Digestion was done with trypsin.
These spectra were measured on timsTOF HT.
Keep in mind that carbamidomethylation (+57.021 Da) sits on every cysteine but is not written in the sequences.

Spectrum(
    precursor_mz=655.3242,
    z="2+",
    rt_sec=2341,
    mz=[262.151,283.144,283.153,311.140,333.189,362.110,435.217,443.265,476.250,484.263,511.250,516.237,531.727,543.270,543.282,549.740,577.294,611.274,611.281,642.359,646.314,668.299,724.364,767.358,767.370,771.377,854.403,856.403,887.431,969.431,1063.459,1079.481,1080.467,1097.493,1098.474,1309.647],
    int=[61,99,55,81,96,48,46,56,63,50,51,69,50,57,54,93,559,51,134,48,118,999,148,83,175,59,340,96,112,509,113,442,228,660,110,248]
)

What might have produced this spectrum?
LVQDSVGYDASR (confidence 99%)

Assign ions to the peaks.
262.151 (y(2)), 333.189 (y(3)), 543.282 (b(5)), 611.281 (y(5)), 646.314 (prec-H2O++), 668.299 (y(6)), 767.370 (y(7)), 854.403 (y(8)), 969.431 (y(9)), 1079.481 (y(10)-H2O), 1080.467 (y(10)-NH3), 1097.493 (y(10)), 1309.647 (prec)

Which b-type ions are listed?
b5.

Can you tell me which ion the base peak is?
The peak at m/z 668.299 comes from y(6), that is, the last 6 residues (GYDASR), charge 1+.

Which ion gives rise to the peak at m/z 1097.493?
Ion y(10) is the peak at m/z 1097.493: the last 10 residues (QDSVGYDASR), charge 1+.